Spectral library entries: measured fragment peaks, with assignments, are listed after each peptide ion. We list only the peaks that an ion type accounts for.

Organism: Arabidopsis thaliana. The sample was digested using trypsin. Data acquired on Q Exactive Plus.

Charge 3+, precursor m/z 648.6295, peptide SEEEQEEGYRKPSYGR
ion 175.119: 12 y1
ion 189.087: 81 a2
ion 199.071: 9 b2-H2O
ion 217.082: 74 b2
ion 241.082: 16 int EE-H2O
ion 259.092: 14 int EE
ion 328.113: 7 b3-H2O
ion 346.124: 18 b3
ion 542.286: 28 y9++
ion 579.290: 18 y5
ion 606.808: 21 y10++
ion 671.330: 30 y11++
ion 726.846: 21 y12-NH3++
ion 735.360: 35 y12++
ion 790.878: 11 y13-H2O++
ion 791.380: 11 y13-H2O++ isotope
ion 799.882: 42 y13++
ion 855.394: 10 y14-H2O++
ion 855.895: 30 y14-NH3++
ion 864.400: 100 y14++
Est. probability: 0.99

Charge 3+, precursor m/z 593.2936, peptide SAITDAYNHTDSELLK
ion 129.102: 49 y1-H2O
ion 130.086: 36 y1-NH3
ion 131.081: 100 a2
ion 136.075: 99 imm(Y)
ion 147.112: 62 y1
ion 157.133: 39 int AI-CO
ion 159.076: 56 b2
ion 185.128: 17 int AI
ion 187.144: 17 y3++
ion 215.139: 21 int IT
ion 217.082: 15 int TD
ion 260.196: 35 y2
ion 288.118: 24 int TDA
ion 645.816: 18 y11++
ion 703.335: 30 y12++
ion 753.856: 70 y13++
ion 805.431: 30 y7
ion 942.490: 29 y8
ion 1056.523: 22 y9
Est. probability: 0.99

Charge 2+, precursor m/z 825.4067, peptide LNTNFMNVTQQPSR
ion 120.081: 10 imm(F)
ion 175.119: 18 y1
ion 211.107: 10 b2-NH3
ion 216.099: 35 int NT
ion 228.134: 44 b2
ion 311.171: 11 b3-H2O
ion 329.183: 10 b3
ion 359.203: 81 y3
ion 487.261: 31 y4
ion 615.320: 30 y5
ion 716.368: 98 y6
ion 815.441: 35 y7
ion 929.479: 93 y8
ion 1060.520: 100 y9
ion 1207.590: 59 y10
ion 1422.675: 24 y12
Est. probability: 0.99

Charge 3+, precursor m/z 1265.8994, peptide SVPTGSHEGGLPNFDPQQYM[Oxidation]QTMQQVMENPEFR
ion 322.187: 27 y2
ion 354.176: 18 int PQQ
ion 474.198: 15 int PNFD
ion 548.282: 100 y4
ion 662.324: 54 y5
ion 791.367: 34 y6
ion 795.363: 10 b8
ion 909.404: 14 b10
ion 922.406: 79 y7
ion 994.495: 15 a11
ion 1004.472: 9 b11-H2O
ion 1021.476: 40 y8
ion 1022.486: 95 b11
ion 1142.500: 7 y18-NH3++
ion 1142.996: 11 y18-NH3++ isotope
ion 1149.535: 39 y9
ion 1151.004: 17 y18++
ion 1151.515: 30 y18++ isotope
ion 1233.577: 9 b13
ion 1260.569: 11 y10-NH3
ion 1277.594: 37 y10
ion 1379.599: 11 b25-NH3++
ion 1388.111: 12 b25++
ion 1408.635: 34 y11
ion 1478.661: 10 b15-NH3
ion 1495.680: 75 b15
ion 1509.684: 27 y12
ion 1637.742: 19 y13
ion 1720.791: 17 b17
ion 1784.777: 15 y14
ion 1848.852: 10 b18
ion 1947.844: 12 y15
ion 2011.916: 8 b19
Est. probability: 0.99

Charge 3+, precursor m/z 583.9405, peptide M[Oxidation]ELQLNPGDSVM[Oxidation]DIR
ion 155.082: 15 int PG
ion 175.119: 32 y1
ion 242.149: 17 int LQ
ion 270.108: 38 int PGD
ion 277.085: 35 b2
ion 288.203: 100 y2
ion 390.168: 49 b3
ion 486.267: 18 y4-CH4SO
ion 503.236: 34 y9++
ion 518.227: 48 b4
ion 550.263: 42 y4
ion 631.311: 26 b5
ion 672.365: 21 y6-CH4SO
ion 736.370: 28 y6
ion 745.350: 21 b6
ion 787.397: 24 y7-CH4SO
ion 801.895: 39 y14++
ion 844.419: 26 y8-CH4SO
ion 851.388: 22 y7
ion 908.416: 26 y8
ion 941.463: 32 y9-CH4SO
ion 1005.470: 28 y9
Est. probability: 0.99

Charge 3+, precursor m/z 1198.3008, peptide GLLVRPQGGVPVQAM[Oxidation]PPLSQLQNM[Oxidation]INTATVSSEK
ion 308.196: 9 int PPL
ion 325.187: 18 int PVQ
ion 363.186: 15 y3
ion 396.223: 11 int PVQA
ion 450.219: 42 y4
ion 523.288: 10 int PPLSQ
ion 539.366: 15 b5
ion 543.259: 14 int PVQAM[Oxidation]
ion 549.287: 14 y5
ion 636.367: 9 int PPLSQL
ion 650.332: 22 y6
ion 686.907: 16 b14++
ion 721.375: 10 y7
ion 822.414: 13 y8
ion 936.463: 24 y9
ion 949.599: 22 a10
ion 977.588: 80 b10
ion 1005.532: 19 y19-CH4SO++
ion 1037.530: 56 y19++
ion 1038.030: 81 y19++ isotope
ion 1049.558: 13 y10
ion 1173.715: 23 b12
ion 1301.781: 18 b13
ion 1310.625: 18 y12
ion 1372.803: 21 b14
ion 1438.669: 16 y13
ion 1455.838: 29 b15-CH4SO
ion 1456.846: 29 b15-CH4SO isotope
ion 1519.842: 100 b15
ion 1551.767: 14 y14
ion 1679.826: 8 y15
ion 1766.874: 14 y16
ion 2010.055: 8 y19-CH4SO
ion 2011.060: 11 y19-CH4SO isotope
ion 2074.058: 33 y19
Est. probability: 0.99